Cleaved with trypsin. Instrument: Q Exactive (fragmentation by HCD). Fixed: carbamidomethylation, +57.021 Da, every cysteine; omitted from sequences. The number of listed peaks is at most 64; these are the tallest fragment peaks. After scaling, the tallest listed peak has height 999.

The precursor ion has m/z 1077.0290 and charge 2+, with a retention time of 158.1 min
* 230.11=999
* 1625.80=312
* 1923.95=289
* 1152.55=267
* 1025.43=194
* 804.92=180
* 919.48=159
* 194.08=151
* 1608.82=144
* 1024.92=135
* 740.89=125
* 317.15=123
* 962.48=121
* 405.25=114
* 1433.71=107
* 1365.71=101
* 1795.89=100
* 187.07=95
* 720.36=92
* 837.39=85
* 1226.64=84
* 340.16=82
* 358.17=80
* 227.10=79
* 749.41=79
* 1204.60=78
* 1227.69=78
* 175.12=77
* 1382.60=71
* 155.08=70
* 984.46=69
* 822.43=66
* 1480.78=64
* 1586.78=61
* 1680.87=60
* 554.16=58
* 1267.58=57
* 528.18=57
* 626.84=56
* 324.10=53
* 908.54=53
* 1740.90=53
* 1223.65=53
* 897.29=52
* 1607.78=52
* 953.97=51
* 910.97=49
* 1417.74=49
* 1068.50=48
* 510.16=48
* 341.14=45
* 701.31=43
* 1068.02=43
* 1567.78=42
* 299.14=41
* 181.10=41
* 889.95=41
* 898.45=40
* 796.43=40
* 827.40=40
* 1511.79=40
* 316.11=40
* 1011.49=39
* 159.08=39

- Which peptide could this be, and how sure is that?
  GEEPPPLPGHVLTQDLDQPGG (0.99)

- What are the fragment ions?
  y3 +PGG = 230.11, y4 +Q = 358.17, y7 +DLD = 701.31, y14 = 1433.71, y16(2+) +PL = 822.43, y17 +P = 1740.90, y18(2+) +P = 919.48, b2 +GE = 187.07, b3 +E = 316.11, b7 = 720.36, b10 +PGH = 1011.49, b12 +VL = 1223.65, b15 +TQD = 1567.78, b16 +L = 1680.87, b17 +D = 1795.89, b17(2+) = 898.45, b18 +Q = 1923.95, b18(2+) = 962.48, y4-H2O = 340.16, y4-NH3 = 341.14, y18-NH3(2+) = 910.97, b18-NH3(2+) = 953.97, a2 = 159.08, prec-H2O(2+) = 1068.02, int PG = 155.08, int EP = 227.10, int PPPL = 405.25

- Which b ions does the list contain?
  b2, b3, b7, b10, b12, b15, b16, b17 and b18.

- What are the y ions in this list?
  y3, y4, y7, y14, y16, y17 and y18.